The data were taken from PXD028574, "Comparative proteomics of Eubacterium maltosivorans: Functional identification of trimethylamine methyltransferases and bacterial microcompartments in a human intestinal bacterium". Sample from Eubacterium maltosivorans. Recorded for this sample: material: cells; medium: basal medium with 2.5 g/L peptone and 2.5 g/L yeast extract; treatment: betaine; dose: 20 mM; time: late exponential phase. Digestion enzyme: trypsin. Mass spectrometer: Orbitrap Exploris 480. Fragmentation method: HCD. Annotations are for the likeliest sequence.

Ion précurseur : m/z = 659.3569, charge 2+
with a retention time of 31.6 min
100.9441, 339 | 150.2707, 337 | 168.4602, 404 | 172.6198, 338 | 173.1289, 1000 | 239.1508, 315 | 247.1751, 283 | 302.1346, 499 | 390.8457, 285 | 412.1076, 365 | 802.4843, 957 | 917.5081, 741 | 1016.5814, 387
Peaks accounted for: 802.4843 y8, 917.5081 y9, 1016.5814 y10, 302.1346 b3
Shortlist:
#1 SDVVDPLVGAFAK 90%
Mods: none; Calculated monoisotopic mass: 1316.6976 Da; Mass error: +1.2 ppm; Matched intensity: 41%; Bonds covered: 3 of 12; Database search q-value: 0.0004; Source protein: DUF948 domain-containing protein (CPZ25_016920, A0A4P9CDC9); Observed mass: 1316.699 Da